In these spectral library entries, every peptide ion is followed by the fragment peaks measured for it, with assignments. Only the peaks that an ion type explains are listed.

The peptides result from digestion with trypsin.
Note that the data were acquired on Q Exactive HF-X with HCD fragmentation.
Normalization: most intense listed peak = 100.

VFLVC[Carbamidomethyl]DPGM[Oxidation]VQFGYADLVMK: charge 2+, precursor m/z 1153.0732
120.083 : 13 F immonium; 129.104 : 10 y1-18; 147.115 : 12 y1; 219.152 : 18 a2
247.147 : 86 b2; 270.113 : 6 internal-DPG; 278.157 : 11 y2; 300.161 : 5 internal-ADL
360.233 : 100 b3; 373.196 : 5 internal-LVC[Carbamidomethyl]; 375.137 : 14 internal-VC[Carbamidomethyl]D; 377.226 : 5 y3
431.309 : 14 a4; 459.302 : 18 b4; 488.225 : 13 internal-LVC[Carbamidomethyl]D; 490.313 : 6 y4
520.265 : 10 internal-FLVC[Carbamidomethyl]; 619.329 : 11 b5; 676.375 : 6 y6; 734.364 : 12 b6
754.397 : 8 y14-64^2+; 786.396 : 35 y14^2+; 843.904 : 5 y15^2+; 896.463 : 13 y8
1043.538 : 9 y9; 1171.604 : 8 y10; 1270.665 : 22 y11; 1474.721 : 5 y13
1507.786 : 22 y14-64; 1571.780 : 49 y14; 1622.803 : 5 y15-64; 1686.809 : 10 y15
1846.849 : 12 y16
Confidence in the match: confident, 99%

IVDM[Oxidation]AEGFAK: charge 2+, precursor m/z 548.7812
102.057 : 8 E immonium; 104.055 : 25 M immonium; 120.083 : 7 F immonium; 129.104 : 58 y1-18
130.088 : 30 y1-17; 147.115 : 53 y1; 185.168 : 100 a2; 200.142 : 23 y2-18
213.163 : 25 b2; 218.153 : 21 y2; 328.189 : 6 b3; 365.225 : 12 y3
404.232 : 11 y4-18; 422.248 : 14 y4; 539.778 : 7 parent-18^2+; 551.285 : 11 y5
622.327 : 22 y6; 769.366 : 10 y7; 820.395 : 52 y8-64; 884.394 : 58 y8
Confidence in the match: confident, 99%

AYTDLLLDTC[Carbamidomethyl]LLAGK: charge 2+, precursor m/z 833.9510
129.104 : 23 y1-18; 130.088 : 9 y1-17; 136.078 : 31 Y immonium; 147.115 : 21 y1
199.183 : 8 internal-LL-28; 201.125 : 7 internal-DL-28; 204.137 : 38 y2; 207.116 : 64 a2
217.085 : 13 internal-TD; 227.177 : 9 internal-LL; 229.122 : 11 internal-DL; 235.111 : 58 b2
265.122 : 6 internal-YT; 274.125 : 6 internal-C[Carbamidomethyl]L; 275.175 : 55 y3; 298.217 : 7 internal-LLA
312.159 : 7 internal-TDL-18; 330.170 : 29 internal-TDL; 336.160 : 16 b3; 342.206 : 8 internal-DLL
362.141 : 5 internal-YTD-18; 380.149 : 10 internal-YTD; 388.260 : 32 y4; 433.178 : 13 b4-18
443.256 : 12 internal-TDLL; 451.189 : 27 b4; 490.202 : 10 internal-LDTC[Carbamidomethyl]; 493.237 : 6 internal-YTDL
501.346 : 9 y5; 536.278 : 19 a5; 546.265 : 17 b5-18; 564.274 : 34 b5
659.346 : 14 b6-18; 661.379 : 10 y6; 677.361 : 17 b6; 762.429 : 32 y7
877.457 : 65 y8; 990.541 : 100 y9; 1103.627 : 63 y10; 1216.713 : 15 y11
1331.741 : 13 y12; 1432.798 : 13 y13
Confidence in the match: confident, 99%